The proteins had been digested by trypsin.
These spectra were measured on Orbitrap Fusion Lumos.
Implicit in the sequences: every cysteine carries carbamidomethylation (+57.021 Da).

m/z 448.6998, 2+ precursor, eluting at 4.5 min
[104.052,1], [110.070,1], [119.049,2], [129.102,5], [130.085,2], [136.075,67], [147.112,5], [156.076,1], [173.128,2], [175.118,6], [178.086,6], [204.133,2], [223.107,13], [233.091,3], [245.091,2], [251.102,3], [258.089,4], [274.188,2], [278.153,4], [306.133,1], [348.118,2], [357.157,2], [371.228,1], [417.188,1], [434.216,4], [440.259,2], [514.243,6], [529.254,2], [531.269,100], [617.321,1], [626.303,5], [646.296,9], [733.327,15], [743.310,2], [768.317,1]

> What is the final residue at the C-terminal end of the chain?
R, arginine.

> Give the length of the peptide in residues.
A total of 7 residues.

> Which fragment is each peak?
* 531.269 = y4
* 136.075 = immonium Y
* 733.327 = y6
* 223.107 = a2
* 646.296 = y5
* 175.118 = y1
* 514.243 = y4-NH3
* 434.216 = y3
* 258.089 = int PC
* 251.102 = b2
* 233.091 = b2-H2O
* 274.188 = y2
* 348.118 = b3-H2O
* 357.157 = int PCV
* 417.188 = y3-NH3

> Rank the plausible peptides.
YSDPCVR [almost certain, 99%]

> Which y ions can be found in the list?
y1, y2, y3, y4, y5 and y6.

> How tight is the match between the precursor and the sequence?
The m/z calculates to 448.7002, so the error is -0.8 ppm.